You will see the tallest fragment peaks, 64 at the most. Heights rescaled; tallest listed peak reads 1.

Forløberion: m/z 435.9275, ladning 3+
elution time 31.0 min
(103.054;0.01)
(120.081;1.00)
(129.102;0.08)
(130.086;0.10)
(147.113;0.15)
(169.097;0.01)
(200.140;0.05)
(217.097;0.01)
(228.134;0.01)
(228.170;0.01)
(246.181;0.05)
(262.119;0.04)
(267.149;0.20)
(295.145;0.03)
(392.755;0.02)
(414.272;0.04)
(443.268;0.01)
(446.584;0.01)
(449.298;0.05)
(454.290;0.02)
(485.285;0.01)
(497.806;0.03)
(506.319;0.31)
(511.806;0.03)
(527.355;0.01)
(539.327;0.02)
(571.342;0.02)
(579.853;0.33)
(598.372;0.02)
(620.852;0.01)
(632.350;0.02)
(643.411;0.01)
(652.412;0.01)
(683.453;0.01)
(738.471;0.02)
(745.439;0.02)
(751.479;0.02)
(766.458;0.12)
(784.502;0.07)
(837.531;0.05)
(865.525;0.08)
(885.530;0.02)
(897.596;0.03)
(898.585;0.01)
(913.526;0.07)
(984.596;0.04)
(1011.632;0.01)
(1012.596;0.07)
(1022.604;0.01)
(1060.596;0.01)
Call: FFNLTRLPAVK
Chance of being right: 99%
Alternatives: none
Mods: none | Formula: C63H100N16O14 | Mass error: +0.1 ppm | Protein: Uncharacterized protein (Amuc_0520, B2UNY8) | Protein positions: 146-156 | Taxon: Akkermansia muciniphila | Measured neutral mass: 1304.761 Da
Identified fragments:
(103.054;0.01) ?
(120.081;1.00) imm. F
(129.102;0.08) y1-H2O
(130.086;0.10) y1-NH3
(147.113;0.15) y1
(169.097;0.01) PA internal
(200.140;0.05) NL-CO internal
(217.097;0.01) ?
(228.134;0.01) NL internal
(228.170;0.01) y2-H2O
(246.181;0.05) y2
(262.119;0.04) FN internal
(267.149;0.20) a2
(295.145;0.03) b2
(392.755;0.02) y7 2+
(414.272;0.04) y4
(443.268;0.01) ?
(446.584;0.01) ?
(449.298;0.05) y8 2+
(454.290;0.02) ?
(485.285;0.01) NLTR internal
(497.806;0.03) y9-NH3 2+
(506.319;0.31) y9 2+
(511.806;0.03) ?
(527.355;0.01) y5
(539.327;0.02) ?
(571.342;0.02) y10-NH3 2+
(579.853;0.33) y10 2+
(598.372;0.02) ?
(620.852;0.01) ?
(632.350;0.02) ?
(643.411;0.01) ?
(652.412;0.01) ?
(683.453;0.01) y6
(738.471;0.02) ?
(745.439;0.02) ?
(751.479;0.02) ?
(766.458;0.12) ?
(784.502;0.07) y7
(837.531;0.05) ?
(865.525;0.08) ?
(885.530;0.02) ?
(897.596;0.03) y8
(898.585;0.01) ?
(913.526;0.07) ?
(984.596;0.04) ?
(1011.632;0.01) y9
(1012.596;0.07) ?
(1022.604;0.01) ?
(1060.596;0.01) b9

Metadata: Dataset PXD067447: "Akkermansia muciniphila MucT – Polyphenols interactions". The sample was taken from Akkermansia muciniphila ATCC BAA-835. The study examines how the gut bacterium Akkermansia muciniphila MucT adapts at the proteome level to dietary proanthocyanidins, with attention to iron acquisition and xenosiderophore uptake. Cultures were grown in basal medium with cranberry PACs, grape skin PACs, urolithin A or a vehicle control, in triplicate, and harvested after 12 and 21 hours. The sample: strain: MucT (ATCC BAA-835); material: cells; medium: basal medium; treatment: vehicle control; time: 21 h. The proteins underwent trypsin digestion. Mass spectrometer Orbitrap Exploris 480, fragmentation HCD.